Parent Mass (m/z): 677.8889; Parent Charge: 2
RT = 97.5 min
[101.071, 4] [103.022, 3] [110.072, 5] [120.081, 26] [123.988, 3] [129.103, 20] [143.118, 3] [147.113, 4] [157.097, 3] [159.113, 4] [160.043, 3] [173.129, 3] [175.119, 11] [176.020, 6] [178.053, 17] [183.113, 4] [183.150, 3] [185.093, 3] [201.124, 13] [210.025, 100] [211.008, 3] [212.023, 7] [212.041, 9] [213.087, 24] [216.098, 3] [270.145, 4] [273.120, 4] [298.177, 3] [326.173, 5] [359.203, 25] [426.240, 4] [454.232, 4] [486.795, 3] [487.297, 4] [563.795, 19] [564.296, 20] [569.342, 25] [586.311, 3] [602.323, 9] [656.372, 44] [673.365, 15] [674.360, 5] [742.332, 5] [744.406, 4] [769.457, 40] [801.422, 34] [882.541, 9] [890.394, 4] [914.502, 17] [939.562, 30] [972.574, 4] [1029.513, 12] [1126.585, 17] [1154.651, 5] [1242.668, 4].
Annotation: 656.372: y6, 769.457: y7, 939.562: y9, 569.342: y5, 359.203: y3, 201.124: b2, 175.119: y1, 882.541: y8, 1154.651: y11, 273.120: internal SQG, 101.071: immonium Q, 183.113: b2-H2O, 270.145: b3-H2O, 298.177: internal LSP, 173.129: a2
First choice: LSSQGLLSPIPSR
Probability correct: 0.99
Chemical formula: C59H103N17O19; Matched intensity: 34%; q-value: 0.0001; Residues whose order the peaks leave open: L1-S2, S3-Q4, P9-I10, P11-S12
Further peaks fit a co-eluting peptide: AGVPDLGAAQDLAR, charge 2, m/z 677.36; its peaks: 602.323: y5, 673.365: y6, 801.422: y8, 914.502: y9, 1126.585: y11

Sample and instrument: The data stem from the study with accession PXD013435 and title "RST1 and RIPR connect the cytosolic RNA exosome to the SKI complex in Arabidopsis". The biological source of the sample is Arabidopsis thaliana. Co-immunoprecipitation proteomics in Arabidopsis flower buds to identify partners of the cytosolic RNA exosome. GFP-tagged RST1, RIPR, RRP41, RRP45B/CER7 and RRP45A were used as baits, compared with control IPs (wild type or free GFP with anti-GFP antibodies, and anti-HA IPs). Enzymatic digestion was performed using trypsin. Instrument = Q Exactive.